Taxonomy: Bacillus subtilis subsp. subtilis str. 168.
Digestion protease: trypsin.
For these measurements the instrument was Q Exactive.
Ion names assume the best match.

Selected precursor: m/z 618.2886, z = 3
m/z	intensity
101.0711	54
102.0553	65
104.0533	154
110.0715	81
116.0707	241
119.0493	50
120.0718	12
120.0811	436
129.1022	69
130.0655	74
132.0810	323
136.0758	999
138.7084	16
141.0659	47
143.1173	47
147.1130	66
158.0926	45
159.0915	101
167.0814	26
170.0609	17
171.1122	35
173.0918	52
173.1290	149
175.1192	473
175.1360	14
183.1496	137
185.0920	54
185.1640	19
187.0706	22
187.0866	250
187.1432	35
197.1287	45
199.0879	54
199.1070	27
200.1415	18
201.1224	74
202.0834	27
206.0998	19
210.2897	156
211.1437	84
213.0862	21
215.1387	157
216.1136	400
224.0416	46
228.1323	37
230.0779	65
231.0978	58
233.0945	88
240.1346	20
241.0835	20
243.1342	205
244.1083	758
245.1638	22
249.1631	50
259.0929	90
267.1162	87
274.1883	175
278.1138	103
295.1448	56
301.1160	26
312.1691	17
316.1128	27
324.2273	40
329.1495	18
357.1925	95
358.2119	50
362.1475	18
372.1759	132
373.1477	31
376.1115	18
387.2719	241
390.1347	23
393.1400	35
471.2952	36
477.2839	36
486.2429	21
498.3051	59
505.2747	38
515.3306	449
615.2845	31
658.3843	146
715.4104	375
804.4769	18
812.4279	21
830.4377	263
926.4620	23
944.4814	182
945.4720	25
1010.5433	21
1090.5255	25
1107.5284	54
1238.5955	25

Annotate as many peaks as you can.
[(175.1192, "y1 +R"), (274.1883, "y2 +V"), (387.2719, "y3 +L"), (515.3306, "y4 +Q"), (658.3843, "y5 +E[Methyl]"), (715.4104, "y6 +G"), (358.2119, "y6^2+"), (830.4377, "y7 +D"), (944.4814, "y8 +N"), (1238.5955, "y10 +MY"), (244.1083, "b2 +GW"), (357.1925, "b3 +L"), (158.0926, "y1-17"), (498.3051, "y4-17"), (812.4279, "y7-18"), (926.4620, "y8-18"), (1090.5255, "y9-17"), (216.1136, "a2"), (202.0834, "int. ND-28"), (215.1387, "int. LE-28"), (230.0779, "int. ND"), (231.0978, "int. EE-28"), (241.0835, "int. EE-18"), (243.1342, "int. LE"), (259.0929, "int. EE"), (278.1138, "int. YN"), (316.1128, "int. DGE[Methyl]"), (372.1759, "int. LEE"), (390.1347, "int. EEM"), (393.1400, "int. YND"), (101.0711, "immonium Q"), (102.0553, "immonium E"), (104.0533, "immonium M"), (136.0758, "immonium Y"), (159.0915, "immonium W")]

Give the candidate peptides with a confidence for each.
GWLEEMYNDGE[Methyl]QLVR, probability 90%

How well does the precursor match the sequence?
Error -1.2 ppm vs. calculated m/z 618.2893.

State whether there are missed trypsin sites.
It has none.